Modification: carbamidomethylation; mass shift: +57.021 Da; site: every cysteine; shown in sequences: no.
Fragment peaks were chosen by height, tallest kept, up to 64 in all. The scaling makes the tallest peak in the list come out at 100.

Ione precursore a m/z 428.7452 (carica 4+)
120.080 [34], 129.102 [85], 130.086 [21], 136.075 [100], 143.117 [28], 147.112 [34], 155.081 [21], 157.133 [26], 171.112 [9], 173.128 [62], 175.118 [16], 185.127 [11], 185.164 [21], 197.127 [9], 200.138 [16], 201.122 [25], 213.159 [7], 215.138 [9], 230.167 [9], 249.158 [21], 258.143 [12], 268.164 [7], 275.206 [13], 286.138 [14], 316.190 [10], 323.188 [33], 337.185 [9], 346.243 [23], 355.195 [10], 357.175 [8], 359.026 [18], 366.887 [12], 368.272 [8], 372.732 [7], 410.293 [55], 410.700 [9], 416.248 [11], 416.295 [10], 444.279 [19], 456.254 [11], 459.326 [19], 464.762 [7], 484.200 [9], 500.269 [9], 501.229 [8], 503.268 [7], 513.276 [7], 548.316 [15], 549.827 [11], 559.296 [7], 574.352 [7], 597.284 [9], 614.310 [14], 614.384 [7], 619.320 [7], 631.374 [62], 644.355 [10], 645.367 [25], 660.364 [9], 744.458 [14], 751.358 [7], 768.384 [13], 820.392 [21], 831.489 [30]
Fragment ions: y1+ (147.112) | y2+ (275.206) | y3+ (346.243) | y4+ (459.326) | y4++ (230.167) | y5+ (574.352) | y6+ (631.374) | y6++ (316.190) | y7+ (744.458) | y7++ (372.732) | y8+ (831.489) | y8++ (416.248) | y11++ (549.827) | y11+++ (366.887) | b4+ (500.269) | b5+ (614.310) | b7+ (768.384) | y1-H2O+ (129.102) | y1-NH3+ (130.086) | b5-NH3+ (597.284) | b7-NH3+ (751.358) | int GIS (258.143) | int PGI (268.164) | int IGD (286.138) | int PGIS (355.195) | int GDIA (357.175) | int KEEN (501.229)
Peptide: IKEENPGISIGDIAKK
Estimated confidence: 99%
Modifications: none
Formula: C75H130N20O25
Calculated mass: 1710.9516 Da
Mass error: +0.1 ppm
Matched intensity: 40%
Backbone bonds with an ion: 11 of 15
Source protein: High mobility group protein B2 (HMGB2, A0A671UQI4)
Residues: 113-128
Species: Sparus aurata
Observed mass: 1710.952 Da
Stretches of unproven order: I1-E4, P6-G7

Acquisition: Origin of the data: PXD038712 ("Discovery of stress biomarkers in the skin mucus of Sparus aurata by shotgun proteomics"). Species: Sparus aurata. Recorded for this sample: material: skin mucus; treatment: hypoxia. Protease used: trypsin. Mass spectrometer: Q Exactive.